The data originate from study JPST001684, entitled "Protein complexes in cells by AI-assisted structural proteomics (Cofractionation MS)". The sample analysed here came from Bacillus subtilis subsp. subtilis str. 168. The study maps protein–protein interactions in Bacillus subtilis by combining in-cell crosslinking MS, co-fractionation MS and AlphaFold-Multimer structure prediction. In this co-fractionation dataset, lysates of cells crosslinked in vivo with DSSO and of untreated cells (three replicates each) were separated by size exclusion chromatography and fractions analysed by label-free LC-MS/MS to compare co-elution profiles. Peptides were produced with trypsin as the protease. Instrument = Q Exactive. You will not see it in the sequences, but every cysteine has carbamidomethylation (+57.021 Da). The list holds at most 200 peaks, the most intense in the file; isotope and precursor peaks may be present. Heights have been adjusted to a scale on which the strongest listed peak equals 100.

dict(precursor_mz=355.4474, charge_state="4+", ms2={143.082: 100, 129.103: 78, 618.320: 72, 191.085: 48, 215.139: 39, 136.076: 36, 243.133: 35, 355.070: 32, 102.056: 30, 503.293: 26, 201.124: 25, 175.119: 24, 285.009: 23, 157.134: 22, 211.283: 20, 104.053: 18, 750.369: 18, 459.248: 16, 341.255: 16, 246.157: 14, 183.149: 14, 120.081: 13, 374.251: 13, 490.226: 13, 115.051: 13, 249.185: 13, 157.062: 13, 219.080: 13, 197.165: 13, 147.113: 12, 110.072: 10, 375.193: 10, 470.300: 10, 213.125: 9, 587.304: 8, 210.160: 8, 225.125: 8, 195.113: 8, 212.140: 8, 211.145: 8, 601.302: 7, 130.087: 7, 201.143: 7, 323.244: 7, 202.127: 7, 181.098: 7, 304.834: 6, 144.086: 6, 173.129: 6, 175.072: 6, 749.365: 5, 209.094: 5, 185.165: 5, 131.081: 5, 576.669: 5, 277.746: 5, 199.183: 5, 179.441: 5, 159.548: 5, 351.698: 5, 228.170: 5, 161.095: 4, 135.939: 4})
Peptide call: KVIELSMDEARK, 99%
Modified residues: none; Molecular formula: C60H107N17O20S; Mass error: +0.4 ppm; Explained intensity: 31%; Species: Bacillus subtilis; Observed mass: 1417.760 Da; Residues whose order the peaks leave open: K1-V2, L5-S6, A10-R11
What each peak is: 129.10 y1-18 | 618.32 y5 | 102.06 imm(E) | 503.29 y4 | 104.05 imm(M) | 341.26 b3 | 374.25 y3 | 147.11 y1 | 470.30 b4 | 587.30 y10-18(2+) | 210.16 b2-18 | 211.15 b2-17 | 130.09 y1-17 | 323.24 b3-18 | 749.37 y6 | 228.17 b2